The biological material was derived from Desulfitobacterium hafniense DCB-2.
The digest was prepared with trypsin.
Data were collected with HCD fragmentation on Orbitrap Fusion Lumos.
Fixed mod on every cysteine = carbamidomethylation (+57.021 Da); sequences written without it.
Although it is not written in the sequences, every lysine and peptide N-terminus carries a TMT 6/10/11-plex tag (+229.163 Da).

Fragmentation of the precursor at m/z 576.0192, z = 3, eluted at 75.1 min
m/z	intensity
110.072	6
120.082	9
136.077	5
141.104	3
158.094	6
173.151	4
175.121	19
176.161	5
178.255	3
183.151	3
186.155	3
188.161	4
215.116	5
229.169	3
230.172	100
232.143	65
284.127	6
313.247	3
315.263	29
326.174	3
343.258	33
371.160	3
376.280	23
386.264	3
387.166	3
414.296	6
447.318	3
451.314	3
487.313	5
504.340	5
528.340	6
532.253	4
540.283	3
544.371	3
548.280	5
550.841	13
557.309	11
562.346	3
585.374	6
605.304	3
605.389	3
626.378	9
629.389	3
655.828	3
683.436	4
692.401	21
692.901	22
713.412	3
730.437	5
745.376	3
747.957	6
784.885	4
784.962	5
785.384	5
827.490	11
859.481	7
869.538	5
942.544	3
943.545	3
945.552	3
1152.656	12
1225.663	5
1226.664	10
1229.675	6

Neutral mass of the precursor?
It is 1725.036 Da, since (m/z − 1.00728) × 3 gives that value.

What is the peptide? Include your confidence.
IPADSVKPLDGR
Reliability: almost certain
Other candidates: none

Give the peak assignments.
y1-NH3+ (158.094), y1+ (175.121), y2-NH3+ (215.116), tag ion (230.172), y2+ (232.143), int(PAD) (284.127), a1+ (315.263), int(PLD) (326.174), b1+ (343.258), int(PADS) (371.160), y5-NH3+ (540.283), int(SVK) (544.371), y8++ (550.841), y5+ (557.309), b7++ (585.374), b4+ (626.378), int(KPLD) (683.436), y11++ (692.401), y11++ M+1 (692.901), b5+ (713.412), b10++ (747.957), int(PADSVK) (827.490)

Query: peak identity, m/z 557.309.
m/z 557.309 is assigned as y5+, that is, the last 5 residues (PLDGR), charge 1+.